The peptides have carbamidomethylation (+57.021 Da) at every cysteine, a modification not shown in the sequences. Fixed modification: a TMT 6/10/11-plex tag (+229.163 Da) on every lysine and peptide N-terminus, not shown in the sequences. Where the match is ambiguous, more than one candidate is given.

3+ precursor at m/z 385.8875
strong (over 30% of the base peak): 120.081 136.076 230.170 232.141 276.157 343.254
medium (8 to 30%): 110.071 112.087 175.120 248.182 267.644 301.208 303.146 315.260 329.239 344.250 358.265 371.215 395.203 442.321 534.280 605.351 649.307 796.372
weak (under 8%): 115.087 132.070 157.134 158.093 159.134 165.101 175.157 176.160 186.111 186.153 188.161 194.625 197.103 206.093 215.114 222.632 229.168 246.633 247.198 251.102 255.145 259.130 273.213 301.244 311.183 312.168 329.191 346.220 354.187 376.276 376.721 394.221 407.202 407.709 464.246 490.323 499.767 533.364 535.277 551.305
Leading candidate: LFDYRGR
How sure: 99%
Explained intensity: 66%
Cleavages seen: 6 of 6
Protein match: RNA-binding protein Raly (Raly, Q64012)
Protein's organism: Mus musculus
Neutral mass: 1154.641 Da
Interpreted peaks: y4^2+ = 276.157 | cleaved tag = 230.170 | imm. Y = 136.076 | imm. F = 120.081 | b1 = 343.254 | y2 = 232.141 | b3 = 605.351 | y3-NH3 = 371.215 | y1 = 175.120 | a1 = 315.260 | imm. R-NH3 = 112.087 | y4-NH3 = 534.280 | y5-NH3 = 649.307 | y6-NH3 = 796.372 | y4-NH3^2+ = 267.644 | b2 = 490.323 | y3^2+ = 194.625 | y1-NH3 = 158.093 | y4 = 551.305 | y2-NH3 = 215.114 | y3-NH3^2+ = 186.111 | y6^2+ = 407.202

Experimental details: Organism: Mus musculus. The study asks how a stem-loop in the 5' UTR of mouse Hoxa9 mRNA recruits ribosomes through rRNA expansion segment ES9S. RNA-protein complexes were pulled down with 4xS1m-aptamer fusion RNAs (Hoxa9 elements P3 and P4 in C3H/10T1/2 cell lysate; Hoxa9 IRES180 and an unrelated viral IRES in E11.5 embryo lysate) against an aptamer-only control, and quantified by TMT 6plex. Conditions of this sample: strain: C3H/10T1/2; material: cell lysate; extract: 4xS1m aptamer RNA pulldown, RNase A eluate. The proteins were cleaved with trypsin. MS2 spectra: HCD, acquired on LTQ Orbitrap Elite.